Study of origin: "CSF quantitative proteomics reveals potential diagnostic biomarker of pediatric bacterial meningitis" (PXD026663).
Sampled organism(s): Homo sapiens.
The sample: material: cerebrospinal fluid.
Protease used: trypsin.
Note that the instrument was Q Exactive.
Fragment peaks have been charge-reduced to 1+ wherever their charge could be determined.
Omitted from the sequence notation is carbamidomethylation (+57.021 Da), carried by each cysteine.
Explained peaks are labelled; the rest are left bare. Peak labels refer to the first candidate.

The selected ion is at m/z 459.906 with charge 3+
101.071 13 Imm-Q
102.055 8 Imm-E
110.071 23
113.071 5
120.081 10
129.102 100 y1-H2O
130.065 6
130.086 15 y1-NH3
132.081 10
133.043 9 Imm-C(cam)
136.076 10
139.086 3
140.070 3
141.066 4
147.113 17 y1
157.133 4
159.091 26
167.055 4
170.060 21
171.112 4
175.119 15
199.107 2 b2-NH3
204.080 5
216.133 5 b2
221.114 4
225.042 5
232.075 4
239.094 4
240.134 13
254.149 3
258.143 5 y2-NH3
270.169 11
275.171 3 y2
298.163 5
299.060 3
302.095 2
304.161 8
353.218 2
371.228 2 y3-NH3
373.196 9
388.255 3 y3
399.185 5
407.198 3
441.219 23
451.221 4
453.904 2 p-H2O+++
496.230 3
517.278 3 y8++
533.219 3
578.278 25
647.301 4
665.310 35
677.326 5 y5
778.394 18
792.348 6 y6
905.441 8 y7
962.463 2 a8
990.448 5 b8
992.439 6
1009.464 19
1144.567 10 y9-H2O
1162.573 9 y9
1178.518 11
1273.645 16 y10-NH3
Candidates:
* SKEKLDCELQK [high, 99%]
Mods: only the fixed ones
Molecular formula: C57H100N16O21S
Monoisotopic mass: 1376.6970 Da
Intensity explained: 39%
Bonds covered: 8 of 10
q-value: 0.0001
Taxon: Homo sapiens
Neutral mass: 1376.696 Da
Order not fixed by the main ion series: S1-K2, C7-E8